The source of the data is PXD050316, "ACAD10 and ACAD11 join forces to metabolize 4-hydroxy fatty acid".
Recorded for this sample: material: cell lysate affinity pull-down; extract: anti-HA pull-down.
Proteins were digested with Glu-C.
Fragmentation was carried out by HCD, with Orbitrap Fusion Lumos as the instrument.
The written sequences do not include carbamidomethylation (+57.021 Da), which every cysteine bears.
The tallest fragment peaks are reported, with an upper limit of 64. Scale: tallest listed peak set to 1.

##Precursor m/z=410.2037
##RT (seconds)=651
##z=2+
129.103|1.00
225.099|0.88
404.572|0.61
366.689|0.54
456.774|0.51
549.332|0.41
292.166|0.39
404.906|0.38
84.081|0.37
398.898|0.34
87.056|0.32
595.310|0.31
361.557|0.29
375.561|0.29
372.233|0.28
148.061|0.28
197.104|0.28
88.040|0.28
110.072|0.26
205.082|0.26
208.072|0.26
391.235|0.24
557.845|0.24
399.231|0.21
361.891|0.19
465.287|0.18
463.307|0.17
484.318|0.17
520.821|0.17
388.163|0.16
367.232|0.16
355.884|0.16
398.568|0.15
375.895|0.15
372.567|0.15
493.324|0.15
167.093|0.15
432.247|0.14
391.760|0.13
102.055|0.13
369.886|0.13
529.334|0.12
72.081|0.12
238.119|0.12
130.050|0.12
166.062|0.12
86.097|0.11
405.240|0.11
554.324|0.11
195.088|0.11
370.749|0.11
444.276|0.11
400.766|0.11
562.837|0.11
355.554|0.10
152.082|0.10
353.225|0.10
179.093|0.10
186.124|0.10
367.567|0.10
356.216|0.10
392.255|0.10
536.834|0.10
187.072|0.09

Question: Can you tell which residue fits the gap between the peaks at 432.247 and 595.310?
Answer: The residue mass of tyrosine (Y) is 163.063, which matches the gap of 163.063.

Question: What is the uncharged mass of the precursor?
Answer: Using (m/z − 1.00728) × 2, the mass is 818.393 Da.

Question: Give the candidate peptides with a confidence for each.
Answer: SHYKVGE
P(correct): 0.99

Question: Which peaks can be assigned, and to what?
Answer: immonium V 72.08 | immonium K-NH3 84.08 | immonium E 102.06 | immonium H 110.07 | y1-H2O 130.05 | y1 148.06 | y2-H2O 187.07 | a2 197.10 | y2 205.08 | b2 225.10 | y6²⁺ 366.69 | b3 388.16 | int. YKV 391.24 | y4 432.25 | y5 595.31

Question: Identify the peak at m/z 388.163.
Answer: The identity of the m/z 388.163 peak is b3: the first 3 residues (SHY), charge 1+.